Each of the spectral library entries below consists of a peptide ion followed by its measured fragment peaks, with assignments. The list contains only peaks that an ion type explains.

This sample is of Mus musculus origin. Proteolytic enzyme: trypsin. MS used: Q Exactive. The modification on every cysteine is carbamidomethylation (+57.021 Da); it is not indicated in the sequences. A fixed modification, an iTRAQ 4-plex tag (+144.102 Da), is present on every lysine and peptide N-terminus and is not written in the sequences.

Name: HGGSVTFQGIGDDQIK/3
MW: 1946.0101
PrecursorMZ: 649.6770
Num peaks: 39
101.071 9 imm(Q)
110.071 9 imm(H)
120.081 70 imm(F)
145.108 24 whole tag
186.087 6 internal QG
221.129 12 internal TF-CO
244.093 8 internal DQ
249.123 4 internal TF
276.134 11 internal FQ
282.168 10 b1
288.083 7 internal GDD
291.215 100 y1
333.178 22 b6-H2O 2+
342.183 8 b6 2+
396.212 7 b3
404.299 36 y2
416.141 5 internal GDDQ
465.233 27 b4-H2O
483.244 17 b4
508.258 5 b9 2+
514.349 8 y3-H2O
515.331 28 y3-NH3
532.358 16 y3
554.317 11 a5
564.301 18 b5-H2O
582.313 24 b5
647.387 21 y4
665.350 73 b6-H2O
683.360 18 b6
762.413 9 y5
801.426 4 y6-H2O
802.432 7 a7
812.419 9 b7-H2O
819.435 44 y6
830.429 8 b7
932.520 5 y7
958.488 6 b8
989.539 16 y8
1015.508 9 b9
Match probability: 0.99

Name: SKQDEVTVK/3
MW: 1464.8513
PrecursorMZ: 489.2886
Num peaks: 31
145.109 11 whole tag
173.129 5 internal VT-CO
201.124 3 internal VT
204.146 2 a1
232.141 3 b1
252.673 3 b2 2+
291.215 64 y1
316.702 11 b3 2+
365.211 2 b4-H2O 2+
365.702 3 b4-NH3 2+
374.216 100 b4 2+
390.284 25 y2
429.732 2 b5-H2O 2+
430.225 2 b5-NH3 2+
438.737 37 b5 2+
473.322 2 y3-H2O
483.288 2 precursor-H2O 3+
483.620 2 precursor-NH3 3+
491.332 30 y3
516.291 3 internal KQD
529.791 6 b7-H2O 2+
590.401 9 y4
617.867 2 y8 2+
632.394 3 b3
701.434 4 y5-H2O
719.444 6 y5
747.426 9 b4
816.462 3 y6-H2O
834.476 3 y6
848.473 2 a5
876.469 6 b5
Match probability: 0.99

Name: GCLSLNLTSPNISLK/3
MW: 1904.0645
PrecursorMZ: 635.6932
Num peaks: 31
145.108 14 whole tag
184.108 7 internal PN-CO
200.139 8 internal LN-CO
212.103 45 internal PN
228.134 12 internal LN
291.215 75 y1
311.171 6 internal NLT-H2O
325.187 9 internal PNI
329.180 6 internal NLT
362.161 25 b2
404.299 41 y2
408.259 11 y6 2+
412.219 7 internal SPNI
447.251 15 a3
475.246 38 b3
491.331 89 y3
544.267 55 b4-H2O
562.278 49 b4
604.416 31 y4
657.352 33 b5-H2O
675.362 28 b5
701.433 5 y5-NH3
718.459 22 y5
761.411 8 a6
772.468 10 y13 2+
789.405 100 b6
815.512 53 y6
902.485 13 b7
902.551 9 y7
985.519 7 b8-H2O
1003.599 8 y8
Match probability: 0.99

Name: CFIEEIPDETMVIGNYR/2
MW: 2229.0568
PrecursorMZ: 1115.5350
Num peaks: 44
120.081 3 imm(F)
136.076 6 imm(Y)
145.109 18 whole tag
158.093 5 y1-NH3
175.119 19 y1
213.087 10 internal PD
233.095 4 internal TM
277.145 43 a1
285.155 3 internal IGN
305.140 100 b1
321.156 7 y2-NH3
338.182 12 y2
342.129 20 internal PDE
346.124 3 internal DET
362.138 4 internal ETM
424.214 22 a2
435.198 9 y3-NH3
443.176 16 internal PDET
452.208 86 b2
492.219 4 y4-NH3
509.246 16 y4
537.298 24 a3
565.293 52 b3
574.218 17 internal PDETM
605.305 5 y5-NH3
622.331 12 y5
666.341 9 a4
673.286 15 internal PDETMV
694.336 59 b4
721.400 7 y6
795.384 10 a5
823.378 59 b5
852.440 6 y7
936.461 7 b6
953.488 16 y8
1064.519 7 y9-H2O
1065.508 3 y9-NH3
1082.529 46 y9
1197.558 6 y10
1277.589 5 b9
1294.610 60 y11
1407.694 12 y12
1536.733 7 y13
1665.779 5 y14
Match probability: 0.99